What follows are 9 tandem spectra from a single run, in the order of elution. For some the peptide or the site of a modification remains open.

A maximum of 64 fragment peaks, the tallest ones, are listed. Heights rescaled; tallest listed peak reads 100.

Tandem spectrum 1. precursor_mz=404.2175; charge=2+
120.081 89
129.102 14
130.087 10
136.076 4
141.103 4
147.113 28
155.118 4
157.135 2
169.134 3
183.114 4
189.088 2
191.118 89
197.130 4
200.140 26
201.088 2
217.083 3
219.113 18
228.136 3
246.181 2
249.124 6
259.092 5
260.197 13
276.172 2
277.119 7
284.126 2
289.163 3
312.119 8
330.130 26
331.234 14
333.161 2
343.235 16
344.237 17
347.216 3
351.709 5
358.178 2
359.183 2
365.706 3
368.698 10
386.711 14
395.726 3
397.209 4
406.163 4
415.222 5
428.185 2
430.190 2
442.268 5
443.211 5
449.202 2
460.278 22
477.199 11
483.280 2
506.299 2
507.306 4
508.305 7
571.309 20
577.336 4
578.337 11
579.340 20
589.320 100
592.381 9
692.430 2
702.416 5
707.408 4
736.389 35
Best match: AFEEAIK
How sure: 99%
Other candidates: none
Mods: none | Formula: C37H58N8O12 | Matched intensity: 72% | Measured neutral mass: 806.420 Da
Peak assignments:
  120.08 imm F
  129.10 y1-H2O
  130.09 y1-NH3
  147.11 y1
  191.12 a2
  201.09 internal EA
  219.11 b2
  249.12 internal FE-CO
  259.09 internal EE
  260.20 y2
  277.12 internal FE
  312.12 internal EEA-H2O
  330.13 internal EEA
  331.23 y3
  368.70 y6²⁺
  406.16 internal FEE
  442.27 y4-H2O
  443.21 internal EEAI
  449.20 a4
  460.28 y4
  477.20 b4
  571.31 y5-H2O
  589.32 y5
  736.39 y6

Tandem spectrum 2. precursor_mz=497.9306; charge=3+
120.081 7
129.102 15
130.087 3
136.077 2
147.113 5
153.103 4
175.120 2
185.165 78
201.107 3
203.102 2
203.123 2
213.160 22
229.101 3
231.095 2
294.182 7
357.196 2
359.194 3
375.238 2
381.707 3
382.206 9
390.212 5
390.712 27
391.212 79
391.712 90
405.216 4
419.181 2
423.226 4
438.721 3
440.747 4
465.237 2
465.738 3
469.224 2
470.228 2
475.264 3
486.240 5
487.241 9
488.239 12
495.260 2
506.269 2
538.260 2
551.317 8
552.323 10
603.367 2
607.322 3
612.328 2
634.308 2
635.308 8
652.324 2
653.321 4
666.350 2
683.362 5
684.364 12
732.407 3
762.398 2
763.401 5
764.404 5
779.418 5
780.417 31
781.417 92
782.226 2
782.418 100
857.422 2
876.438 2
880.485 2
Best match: FNQLITYHN[Deamidated]GKR
How sure: 20%
Other candidates: MAGVRPVDIEEFK with an M+1 precursor (prob. 20%)
More than one peptide fits the precursor and some of the fragments.
Measured neutral mass: 1490.770 Da
Peak assignments (top candidate):
  120.08 imm F
  136.08 imm Y
  175.12 y1
  438.72 y7²⁺
  475.26 y4
  486.24 b4-NH3
  495.26 y8²⁺
  607.32 y10-NH3²⁺
  612.33 y5
  876.44 y7

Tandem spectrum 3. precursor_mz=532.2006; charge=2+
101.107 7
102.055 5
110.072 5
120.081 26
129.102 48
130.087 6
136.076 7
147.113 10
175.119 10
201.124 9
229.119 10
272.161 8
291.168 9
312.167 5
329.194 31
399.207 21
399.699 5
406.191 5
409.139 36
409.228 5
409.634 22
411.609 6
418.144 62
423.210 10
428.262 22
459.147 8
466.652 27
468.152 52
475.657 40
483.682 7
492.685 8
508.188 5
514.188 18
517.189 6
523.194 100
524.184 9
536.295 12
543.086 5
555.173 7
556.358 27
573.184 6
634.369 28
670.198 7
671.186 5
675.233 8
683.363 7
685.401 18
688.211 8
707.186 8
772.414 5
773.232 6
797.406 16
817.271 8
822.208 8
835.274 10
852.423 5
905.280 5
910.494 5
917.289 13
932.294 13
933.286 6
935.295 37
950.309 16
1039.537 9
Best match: LDFDEDSGK with a calcium ion in place of two protons (+37.947 Da); the site is not settled
How sure: 90%
Other candidates: none
Measured neutral mass: 1062.387 Da
Peak assignments:
  101.11 imm K
  120.08 imm F
  129.10 y1-H2O
  130.09 y1-NH3
  147.11 y1
  201.12 a2
  229.12 b2
  291.17 y3
  406.19 y4
  409.14 y7-H2O²⁺
  409.63 y7-NH3²⁺
  418.14 y7²⁺
  466.65 y8-H2O²⁺
  475.66 y8²⁺
  523.19 p-H2O²⁺
  555.17 y5-H2O
  573.18 y5
  670.20 y6-H2O
  671.19 y6-NH3
  688.21 y6
  773.23 b6
  817.27 y7-H2O
  835.27 y7
  917.29 b8
  932.29 y8-H2O
  933.29 y8-NH3
  950.31 y8

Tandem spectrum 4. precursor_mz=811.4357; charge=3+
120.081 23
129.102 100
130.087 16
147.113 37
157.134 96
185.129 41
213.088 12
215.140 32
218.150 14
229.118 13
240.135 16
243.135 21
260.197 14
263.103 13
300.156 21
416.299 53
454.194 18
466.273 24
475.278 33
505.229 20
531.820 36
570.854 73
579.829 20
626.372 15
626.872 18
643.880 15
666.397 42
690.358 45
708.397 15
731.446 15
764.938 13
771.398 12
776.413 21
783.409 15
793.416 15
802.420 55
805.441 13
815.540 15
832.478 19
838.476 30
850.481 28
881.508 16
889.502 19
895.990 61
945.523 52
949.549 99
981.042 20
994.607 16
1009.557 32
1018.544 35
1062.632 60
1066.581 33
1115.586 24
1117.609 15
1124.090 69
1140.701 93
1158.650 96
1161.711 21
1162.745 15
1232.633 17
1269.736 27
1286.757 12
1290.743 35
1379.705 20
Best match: ALDNGAVDFIEKPSGSVSLDIRK with an M+1 precursor
How sure: 99%
Other candidates: none
Mods: none | Formula: C106H175N29O36 | Matched intensity: 49% | Measured neutral mass: 2431.285 Da (M+1 peak)
Peak assignments:
  120.08 imm F
  129.10 y1-H2O
  130.09 y1-NH3
  147.11 y1
  157.13 a2
  185.13 b2
  215.14 internal IE-CO
  229.12 internal LD
  243.14 internal IE
  263.10 internal DF
  300.16 b3
  416.30 y3
  454.19 b5-NH3
  505.23 internal DFIE
  579.83 y11²⁺
  643.88 y12²⁺
  708.40 y13²⁺
  731.45 y6
  764.94 y14²⁺
  838.48 y15²⁺
  895.99 y16²⁺
  945.52 y17²⁺
  981.04 y18²⁺
  1009.56 y19²⁺
  1066.58 y20²⁺
  1124.09 y21²⁺
  1158.65 y11
  1286.76 y12

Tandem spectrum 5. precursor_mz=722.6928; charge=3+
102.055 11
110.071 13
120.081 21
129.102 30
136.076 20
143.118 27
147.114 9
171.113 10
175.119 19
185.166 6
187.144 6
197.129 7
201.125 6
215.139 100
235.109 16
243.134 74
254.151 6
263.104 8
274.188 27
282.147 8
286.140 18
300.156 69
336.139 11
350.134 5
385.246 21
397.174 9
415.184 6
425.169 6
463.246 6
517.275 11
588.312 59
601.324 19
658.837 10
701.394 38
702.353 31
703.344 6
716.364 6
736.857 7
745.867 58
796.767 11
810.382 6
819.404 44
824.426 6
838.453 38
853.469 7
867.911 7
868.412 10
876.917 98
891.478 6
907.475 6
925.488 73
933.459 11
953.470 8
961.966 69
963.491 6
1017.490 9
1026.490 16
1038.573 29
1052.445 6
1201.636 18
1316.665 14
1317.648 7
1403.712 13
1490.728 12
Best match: LEGIDFSSDYLSHIANEVR with an M+1 precursor
How sure: 99%
Other candidates: none
Mods: none | Formula: C95H145N25O33 | Matched intensity: 85% | Measured neutral mass: 2165.057 Da (M+1 peak)
Peak assignments:
  102.06 imm E
  110.07 imm H
  120.08 imm F
  136.08 imm Y
  143.12 internal GI-CO
  171.11 internal GI
  175.12 y1
  201.13 internal LS
  215.14 a2
  235.11 internal FS
  243.13 b2
  263.10 internal DF
  274.19 y2
  282.15 b3-H2O
  286.14 internal GID
  300.16 b3
  350.13 internal DFS
  415.18 internal EGID
  463.25 y8²⁺
  517.28 y4
  588.31 y5
  601.32 y10²⁺
  658.84 y11²⁺
  701.39 y6
  702.35 y12²⁺
  736.86 y13-H2O²⁺
  745.87 y13²⁺
  819.40 y14²⁺
  838.45 y7
  867.91 y15-H2O²⁺
  868.41 y15-H2O²⁺ isotope
  876.92 y15²⁺
  907.48 y8-H2O
  925.49 y8
  933.46 y16²⁺
  961.97 y17²⁺
  1017.49 y18-H2O²⁺
  1026.49 y18²⁺
  1038.57 y9
  1201.64 y10
  1316.67 y11
  1490.73 y13

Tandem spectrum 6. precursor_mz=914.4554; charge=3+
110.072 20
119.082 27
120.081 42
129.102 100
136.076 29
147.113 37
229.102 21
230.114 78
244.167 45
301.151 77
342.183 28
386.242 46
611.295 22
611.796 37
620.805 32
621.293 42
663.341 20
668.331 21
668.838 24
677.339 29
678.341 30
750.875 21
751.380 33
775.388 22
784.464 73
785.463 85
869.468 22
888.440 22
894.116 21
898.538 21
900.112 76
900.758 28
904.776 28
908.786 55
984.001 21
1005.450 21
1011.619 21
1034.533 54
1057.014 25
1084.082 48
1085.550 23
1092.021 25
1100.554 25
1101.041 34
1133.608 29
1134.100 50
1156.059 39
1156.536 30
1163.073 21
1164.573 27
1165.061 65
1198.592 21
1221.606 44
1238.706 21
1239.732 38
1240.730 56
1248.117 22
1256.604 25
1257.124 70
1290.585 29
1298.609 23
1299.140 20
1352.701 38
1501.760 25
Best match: TQAIQSAAESTEMLLRIDDVIAAEK and a potassium ion in place of a proton (+37.956 Da), position not fixed by the fragments
How sure: 40%
Other candidates: none
Measured neutral mass: 2740.344 Da
Peak assignments:
  129.10 y1-H2O
  147.11 y1
  230.11 b2
  301.15 b3
  908.79 p-NH3³⁺
  1057.01 y19²⁺
  1092.02 y20-NH3²⁺
  1156.06 y21-NH3²⁺
  1164.57 y21²⁺
  1248.12 y23-NH3²⁺
  1256.60 y23²⁺

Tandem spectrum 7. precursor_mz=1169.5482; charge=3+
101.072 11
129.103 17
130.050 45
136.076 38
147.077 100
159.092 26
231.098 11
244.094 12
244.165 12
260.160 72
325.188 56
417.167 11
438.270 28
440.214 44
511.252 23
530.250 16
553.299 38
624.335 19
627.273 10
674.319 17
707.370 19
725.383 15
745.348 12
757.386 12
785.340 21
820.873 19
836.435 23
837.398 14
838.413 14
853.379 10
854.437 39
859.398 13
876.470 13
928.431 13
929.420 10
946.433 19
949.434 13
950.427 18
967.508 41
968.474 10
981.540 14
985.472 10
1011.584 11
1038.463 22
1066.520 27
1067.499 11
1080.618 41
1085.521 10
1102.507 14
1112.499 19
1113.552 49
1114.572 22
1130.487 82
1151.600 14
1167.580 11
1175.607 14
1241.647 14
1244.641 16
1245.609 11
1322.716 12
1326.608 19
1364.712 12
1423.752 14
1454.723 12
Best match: LYSVNM[Oxidation]ENYPVQDAYANSWMPIN[Deamidated]IDATEIQ
How sure: 50%
Other candidates: LYSVNM[Oxidation]ENYPVQDAYANSWMPINIDATEIQ with an M+1 precursor (prob. 10%)
Deamidation and a 13C precursor both add about 1 Da.
Measured neutral mass: 3505.623 Da
Peak assignments (top candidate):
  101.07 imm Q
  130.05 y1-NH3
  136.08 imm Y
  147.08 y1
  159.09 imm W
  260.16 y2
  325.19 internal PVQ
  417.17 internal DATE
  440.21 internal PVQD
  511.25 internal PVQDA
  674.32 internal PVQDAY
  853.38 b7
  1114.57 y10
  1130.49 b9
  1245.61 y11
  1326.61 b11

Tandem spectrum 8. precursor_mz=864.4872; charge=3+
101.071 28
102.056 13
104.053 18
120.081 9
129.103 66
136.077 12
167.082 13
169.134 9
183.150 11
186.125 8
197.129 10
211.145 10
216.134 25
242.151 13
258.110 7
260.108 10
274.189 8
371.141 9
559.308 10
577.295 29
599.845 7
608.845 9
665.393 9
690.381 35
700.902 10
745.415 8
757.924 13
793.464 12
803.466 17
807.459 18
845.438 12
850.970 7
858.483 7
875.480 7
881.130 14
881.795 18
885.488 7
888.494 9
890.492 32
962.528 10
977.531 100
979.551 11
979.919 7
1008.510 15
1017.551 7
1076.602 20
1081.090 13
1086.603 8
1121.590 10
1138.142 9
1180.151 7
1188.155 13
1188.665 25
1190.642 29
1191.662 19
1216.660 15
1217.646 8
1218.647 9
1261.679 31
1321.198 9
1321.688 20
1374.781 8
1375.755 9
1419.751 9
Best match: SKTIESVEKTLIANVSSLLSSEVR with an M+1 precursor
How sure: 99%
Other candidates: none
Mods: none | Formula: C111H196N30O40 | Matched intensity: 52% | Measured neutral mass: 2590.440 Da (M+1 peak)
Peak assignments:
  102.06 imm E
  216.13 b2
  274.19 y2
  559.31 b5
  577.30 y5
  599.85 b11-H2O²⁺
  608.85 b11²⁺
  665.39 b12²⁺
  690.38 y6
  700.90 b13²⁺
  745.42 b7
  757.92 b14²⁺
  803.47 y7
  807.46 b15²⁺
  850.97 b16²⁺
  858.48 p-NH3³⁺
  885.49 b17-H2O²⁺
  890.49 y8
  977.53 y9
  1076.60 y10
  1081.09 y20²⁺
  1188.16 y22²⁺
  1188.67 y22²⁺ isotope
  1190.64 y11
  1216.66 b11
  1261.68 y12
  1374.78 y13

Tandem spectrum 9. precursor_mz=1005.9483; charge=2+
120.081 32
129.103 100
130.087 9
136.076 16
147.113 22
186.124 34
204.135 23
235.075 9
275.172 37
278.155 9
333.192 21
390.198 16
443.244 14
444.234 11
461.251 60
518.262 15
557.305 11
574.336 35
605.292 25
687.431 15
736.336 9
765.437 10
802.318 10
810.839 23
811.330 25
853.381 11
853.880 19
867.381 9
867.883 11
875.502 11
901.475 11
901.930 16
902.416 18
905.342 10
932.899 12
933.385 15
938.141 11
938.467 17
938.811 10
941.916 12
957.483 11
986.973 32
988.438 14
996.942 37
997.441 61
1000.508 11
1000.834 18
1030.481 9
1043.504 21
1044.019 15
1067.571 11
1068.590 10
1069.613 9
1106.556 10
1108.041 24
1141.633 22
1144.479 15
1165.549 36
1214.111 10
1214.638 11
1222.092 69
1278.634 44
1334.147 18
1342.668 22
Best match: unknown
Measured neutral mass: 2009.882 Da

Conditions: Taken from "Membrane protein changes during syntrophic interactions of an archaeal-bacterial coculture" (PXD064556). The study covers Nitratidesulfovibrio vulgaris str. Hildenborough and Methanococcus maripaludis S2. Sample conditions: treatment: monoculture; material: whole cells; medium: CCMA medium, anaerobic, 37 °C; time: stationary phase. The protease used was trypsin. Instrument: Orbitrap Exploris 480, HCD.